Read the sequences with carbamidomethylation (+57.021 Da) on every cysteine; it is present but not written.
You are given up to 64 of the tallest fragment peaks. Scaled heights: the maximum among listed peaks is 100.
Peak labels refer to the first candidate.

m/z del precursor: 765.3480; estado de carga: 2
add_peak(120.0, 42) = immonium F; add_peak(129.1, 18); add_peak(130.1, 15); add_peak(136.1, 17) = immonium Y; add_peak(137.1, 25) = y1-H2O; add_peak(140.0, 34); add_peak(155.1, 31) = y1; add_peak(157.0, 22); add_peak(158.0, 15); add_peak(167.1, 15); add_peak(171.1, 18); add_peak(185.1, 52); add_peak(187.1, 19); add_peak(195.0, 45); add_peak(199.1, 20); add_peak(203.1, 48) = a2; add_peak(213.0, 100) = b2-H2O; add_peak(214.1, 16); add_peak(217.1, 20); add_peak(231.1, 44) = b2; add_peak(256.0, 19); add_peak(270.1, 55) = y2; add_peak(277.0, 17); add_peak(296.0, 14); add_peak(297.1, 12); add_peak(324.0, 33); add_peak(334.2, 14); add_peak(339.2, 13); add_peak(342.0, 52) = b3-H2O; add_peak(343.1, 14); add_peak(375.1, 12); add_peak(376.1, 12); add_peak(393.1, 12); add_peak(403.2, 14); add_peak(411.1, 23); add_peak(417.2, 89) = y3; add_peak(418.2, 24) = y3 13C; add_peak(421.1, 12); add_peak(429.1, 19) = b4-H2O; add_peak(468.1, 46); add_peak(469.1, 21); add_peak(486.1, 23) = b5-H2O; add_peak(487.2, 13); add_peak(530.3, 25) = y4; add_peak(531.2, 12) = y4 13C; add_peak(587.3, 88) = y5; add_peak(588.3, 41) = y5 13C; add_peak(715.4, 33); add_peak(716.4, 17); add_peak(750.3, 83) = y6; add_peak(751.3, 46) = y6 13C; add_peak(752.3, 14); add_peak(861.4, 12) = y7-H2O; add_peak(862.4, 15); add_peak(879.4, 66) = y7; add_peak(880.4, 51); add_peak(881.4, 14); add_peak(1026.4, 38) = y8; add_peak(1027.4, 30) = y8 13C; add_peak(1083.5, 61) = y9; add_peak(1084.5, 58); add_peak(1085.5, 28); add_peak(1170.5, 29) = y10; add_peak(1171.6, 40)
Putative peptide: ETESGFEYGLFDK[Label:13C(6)15N(2)]
How sure: very strong
Calculated mass: 1528.6813 Da
Precursor error: +0.1 ppm
Explained intensity: 56%
Cleavages seen: 11 of 12
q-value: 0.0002
Protein match: Acetyl-CoA carboxylase (ACC1, Q00955)
Protein positions: 1851-1863
Species: Saccharomyces cerevisiae
Order not shown by the fragments: E1-T2

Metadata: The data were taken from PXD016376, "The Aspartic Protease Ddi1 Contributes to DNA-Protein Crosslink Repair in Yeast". Species: Saccharomyces cerevisiae. Cleavage enzyme: trypsin. Fragmentation was carried out by HCD, with Orbitrap Fusion as the instrument. Fragment masses are of low resolution, good to about 0.5 m/z.